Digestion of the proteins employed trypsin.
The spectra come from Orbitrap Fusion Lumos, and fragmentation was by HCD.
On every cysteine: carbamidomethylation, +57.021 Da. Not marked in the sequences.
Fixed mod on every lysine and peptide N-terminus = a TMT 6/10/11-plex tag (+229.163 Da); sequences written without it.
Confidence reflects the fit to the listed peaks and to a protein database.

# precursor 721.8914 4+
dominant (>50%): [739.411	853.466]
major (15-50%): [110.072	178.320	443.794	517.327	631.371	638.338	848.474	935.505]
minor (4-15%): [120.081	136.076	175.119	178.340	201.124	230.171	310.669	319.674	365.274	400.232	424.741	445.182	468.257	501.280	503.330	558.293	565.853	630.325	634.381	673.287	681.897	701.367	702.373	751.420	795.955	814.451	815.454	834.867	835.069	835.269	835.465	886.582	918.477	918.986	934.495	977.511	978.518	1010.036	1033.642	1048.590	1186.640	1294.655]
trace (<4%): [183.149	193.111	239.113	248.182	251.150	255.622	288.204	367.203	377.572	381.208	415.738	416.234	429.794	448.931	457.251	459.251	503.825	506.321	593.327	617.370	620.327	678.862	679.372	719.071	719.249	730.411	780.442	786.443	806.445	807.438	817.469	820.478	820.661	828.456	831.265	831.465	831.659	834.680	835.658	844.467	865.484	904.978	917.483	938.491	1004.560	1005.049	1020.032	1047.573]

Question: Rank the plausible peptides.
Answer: KGLEFPMTDLDMLSPIHTPQR [confident, 99%]

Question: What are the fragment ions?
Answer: 175.119 -> y1 | 400.232 -> y3 | 501.280 -> y4 | 638.338 -> y5 | 319.674 -> y5^2+ | 751.420 -> y6 | 848.474 -> y7 | 424.741 -> y7^2+ | 935.505 -> y8 | 468.257 -> y8^2+ | 1048.590 -> y9 | 1294.655 -> y11 | 886.582 -> b4 | 443.794 -> b4^2+ | 1033.642 -> b5 | 517.327 -> b5^2+ | 565.853 -> b6^2+ | 631.371 -> b7^2+ | 681.897 -> b8^2+ | 739.411 -> b9^2+ | 795.955 -> b10^2+ | 853.466 -> b11^2+ | 918.986 -> b12^2+ | 620.327 -> y5-18 | 310.669 -> y5-18^2+ | 415.738 -> y7-18^2+ | 918.477 -> y8-17 | 459.251 -> y8-18^2+ | 730.411 -> b9-18^2+ | 844.467 -> b11-18^2+ | 1010.036 -> b14-18^2+ | 201.124 -> int LS | 239.113 -> int HT | 251.150 -> int IH | 673.287 -> int PMTDLD | 110.072 -> immonium H | 120.081 -> immonium F | 230.171 -> tag ion
Probable second peptide in the scan: EAEAAIYHLQLFEELR, charge 3, m/z 721.05; its peaks: 288.204 -> y2 | 701.367 -> b5 | 806.445 -> y6 | 814.451 -> b6 | 934.495 -> y7 | 977.511 -> b7